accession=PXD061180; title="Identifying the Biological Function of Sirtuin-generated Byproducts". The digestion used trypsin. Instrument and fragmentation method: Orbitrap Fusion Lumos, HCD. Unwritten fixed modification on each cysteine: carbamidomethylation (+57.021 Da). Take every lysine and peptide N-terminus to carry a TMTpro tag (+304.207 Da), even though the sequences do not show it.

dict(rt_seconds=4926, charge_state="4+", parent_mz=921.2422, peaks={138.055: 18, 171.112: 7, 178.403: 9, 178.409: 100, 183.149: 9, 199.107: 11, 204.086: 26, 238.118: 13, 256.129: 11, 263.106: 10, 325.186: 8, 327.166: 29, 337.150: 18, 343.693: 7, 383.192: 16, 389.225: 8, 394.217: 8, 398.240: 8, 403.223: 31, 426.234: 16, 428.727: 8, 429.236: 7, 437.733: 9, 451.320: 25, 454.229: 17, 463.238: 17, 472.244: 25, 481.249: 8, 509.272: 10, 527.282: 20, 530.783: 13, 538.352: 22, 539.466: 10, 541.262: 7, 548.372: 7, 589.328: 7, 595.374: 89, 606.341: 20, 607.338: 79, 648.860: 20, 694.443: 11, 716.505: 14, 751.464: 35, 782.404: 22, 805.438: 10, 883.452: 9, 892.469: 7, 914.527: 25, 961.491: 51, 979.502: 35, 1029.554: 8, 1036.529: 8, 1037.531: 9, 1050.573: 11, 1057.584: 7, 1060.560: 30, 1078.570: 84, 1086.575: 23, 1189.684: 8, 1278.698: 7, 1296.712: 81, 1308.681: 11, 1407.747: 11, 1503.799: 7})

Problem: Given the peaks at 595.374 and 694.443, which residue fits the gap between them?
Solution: Delta = 99.069; match: valine (V) (residue mass 99.068).

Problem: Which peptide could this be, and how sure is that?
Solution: SNTPTSSVPSAAVTPLNESLQPLGDYGVGSK
Conf.: almost certain
Alternatives: none

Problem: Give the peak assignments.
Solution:
595.374	y3
1078.570	b8
1296.712	y10
607.338	b3
961.491	b7-H2O
751.464	y5
979.502	b7
1060.560	b8-H2O
327.166	internal-PSAA
451.320	y1
472.244	internal-PTSSV
914.527	y6
1086.575	y8
538.352	y2
648.860	y10++
527.282	internal-PSAAVT
454.229	internal-PLNE
383.192	internal-PLGD
426.234	internal-TPLN
238.118	internal-PSA-H2O
256.129	internal-PSA
199.107	internal-TP
1407.747	y11-NH3
694.443	y4
1050.573	a8
805.438	b5
325.186	internal-PLN
1029.554	y7
1503.799	b13
892.469	b6
171.112	internal-AV
589.328	b3-H2O
1278.698	y10-H2O
541.262	internal-PLNES